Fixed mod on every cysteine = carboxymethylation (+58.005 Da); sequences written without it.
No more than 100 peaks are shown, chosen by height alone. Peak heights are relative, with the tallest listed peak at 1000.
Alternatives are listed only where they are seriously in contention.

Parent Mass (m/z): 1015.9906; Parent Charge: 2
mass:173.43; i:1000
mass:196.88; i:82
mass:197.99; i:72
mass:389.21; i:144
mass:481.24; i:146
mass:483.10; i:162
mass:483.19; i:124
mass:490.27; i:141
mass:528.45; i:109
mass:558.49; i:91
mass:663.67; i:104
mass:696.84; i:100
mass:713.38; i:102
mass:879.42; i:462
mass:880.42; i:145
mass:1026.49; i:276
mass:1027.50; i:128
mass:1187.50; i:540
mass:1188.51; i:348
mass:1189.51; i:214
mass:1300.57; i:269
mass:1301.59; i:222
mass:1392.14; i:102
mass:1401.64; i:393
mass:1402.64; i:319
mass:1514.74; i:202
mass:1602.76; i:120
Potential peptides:
#1 ITQSSLTICFPEYTGANK (90%)
PTMs: only the fixed ones
Elemental formula: C89H139N21O31S
Theoretical neutral mass: 2029.9667 Da
Error: -0.0 ppm
Intensity explained: 64%
Bond coverage: 8 of 17
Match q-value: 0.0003
Protein match: Guanine nucleotide-binding protein G(i) subunit alpha-2 (Gnai2, P08752)
Protein positions: 279-296
Protein's organism: Mus musculus
Neutral mass: 2029.967 Da
Residues whose order the peaks leave open: I1-S5, P11-Y13, G15-K18
Peaks accounted for: 389.21 y4+, 490.27 y5+, 879.42 y8+, 1026.49 y9+, 1187.50 y10+, 1300.57 y11+, 1401.64 y12+, 1514.74 y13+, 713.38 b7-H2O+, 880.42 y8+ M+1, 1027.50 y9+ M+1, 1188.51 y10+ M+1, 1189.51 y10+ M+2, 1301.59 y11+ M+1, 1402.64 y12+ M+1

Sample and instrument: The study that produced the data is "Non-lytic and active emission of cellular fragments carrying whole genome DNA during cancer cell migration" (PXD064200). Sample from Mus musculus. The study characterises large non-lytic cellular fragments, termed motile vesicles (MoVes), released by migrating cancer cells, and asks whether they carry genomic DNA and distinct proteins. Vesicle proteins isolated from the conditioned medium of mouse 4T1 breast cancer cells were profiled by LC-MS/MS. Only one run is deposited here, so no comparisons are supported. Enzyme used for proteolysis: trypsin. MS/MS acquired on Orbitrap Fusion.